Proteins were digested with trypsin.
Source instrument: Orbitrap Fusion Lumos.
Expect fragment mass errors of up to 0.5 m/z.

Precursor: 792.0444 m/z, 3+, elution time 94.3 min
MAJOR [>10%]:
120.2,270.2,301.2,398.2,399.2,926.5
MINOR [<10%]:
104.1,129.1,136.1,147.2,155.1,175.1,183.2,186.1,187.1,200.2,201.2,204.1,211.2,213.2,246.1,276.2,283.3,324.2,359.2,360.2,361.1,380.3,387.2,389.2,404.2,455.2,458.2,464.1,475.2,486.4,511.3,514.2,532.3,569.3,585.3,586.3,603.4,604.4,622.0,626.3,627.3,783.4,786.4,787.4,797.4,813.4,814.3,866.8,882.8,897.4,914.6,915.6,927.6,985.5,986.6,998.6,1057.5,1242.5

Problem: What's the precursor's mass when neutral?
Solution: Taking the proton mass 1.00728 off the m/z and then multiplying by 3 gives 2373.111 Da.

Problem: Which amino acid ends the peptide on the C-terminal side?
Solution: Lysine (K)

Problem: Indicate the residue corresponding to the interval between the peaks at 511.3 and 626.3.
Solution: The observed gap, 115.0, agrees with the residue mass of aspartate (D), 115.0.

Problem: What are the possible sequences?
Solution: GPDFDAPILMNAFAQC[Carbamidomethyl]DIPPGK
Confidence in the match: high, 99%

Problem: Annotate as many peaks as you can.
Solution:
  147.2 y1
  204.1 y2
  301.2 y3
  398.2 y4
  511.3 y5
  626.3 y6
  786.4 y7
  985.5 y9
  155.1 b2
  270.2 b3
  532.3 b5
  603.4 b6
  813.4 b8
  926.5 b9
  1057.5 b10
  1242.5 b12
  129.1 y1-H2O
  186.1 y2-H2O
  897.4 y8-NH3
  514.2 b5-H2O
  585.3 b6-H2O
  104.1 M immonium
  120.2 F immonium
  604.4 b6 iso1
  787.4 y7 iso1
  814.3 b8 iso1
  927.6 b9 iso1
  986.6 y9 iso1

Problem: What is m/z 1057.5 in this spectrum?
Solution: m/z 1057.5 is b10: the first 10 residues (GPDFDAPILM), charge 1+.

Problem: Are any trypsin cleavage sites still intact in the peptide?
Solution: None present.

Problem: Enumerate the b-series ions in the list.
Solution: b2, b3, b5, b6, b8, b9, b10 and b12.